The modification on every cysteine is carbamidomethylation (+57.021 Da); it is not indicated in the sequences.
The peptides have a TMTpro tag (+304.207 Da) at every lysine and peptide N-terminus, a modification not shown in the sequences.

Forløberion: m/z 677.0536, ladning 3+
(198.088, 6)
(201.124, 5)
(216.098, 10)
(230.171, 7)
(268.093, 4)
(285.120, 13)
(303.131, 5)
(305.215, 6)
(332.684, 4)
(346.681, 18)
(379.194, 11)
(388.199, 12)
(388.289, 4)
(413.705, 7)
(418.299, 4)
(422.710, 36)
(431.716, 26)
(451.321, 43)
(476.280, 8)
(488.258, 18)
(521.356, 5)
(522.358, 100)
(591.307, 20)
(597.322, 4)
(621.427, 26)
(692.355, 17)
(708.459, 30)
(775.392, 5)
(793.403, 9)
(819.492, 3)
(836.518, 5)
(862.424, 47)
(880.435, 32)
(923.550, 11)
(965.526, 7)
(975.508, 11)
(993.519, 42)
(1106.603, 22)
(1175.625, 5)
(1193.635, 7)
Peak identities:
451.321 y1
522.358 y2
621.427 y3
708.459 y4
836.518 y5
923.550 y6
476.280 b2
591.307 b3
692.355 b4
793.403 b5
880.435 b6
993.519 b7
1106.603 b8
1193.635 b9
819.492 y5-NH3
775.392 b5-H2O
862.424 b6-H2O
975.508 b7-H2O
1175.625 b9-H2O
965.526 a7
198.088 internal SQ-H2O
201.124 internal SL
216.098 internal SQ
285.120 internal SQS-H2O
303.131 internal SQS
305.215 whole tag
Ranking:
1. GNN(+0.98)TTSLLSQSVAK (strong, 95%)
Mass error: +2.0 ppm
Bond coverage: 12 of 13
Measured neutral mass: 2028.139 Da
Order not fixed by the main ion series: G1-N2

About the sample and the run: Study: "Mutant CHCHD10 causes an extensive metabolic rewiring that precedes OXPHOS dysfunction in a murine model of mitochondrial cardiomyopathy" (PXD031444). The sample was obtained from Mus musculus. Sample details: material: heart. Digested with trypsin. Mass spectrometer Orbitrap Fusion Lumos, fragmentation HCD.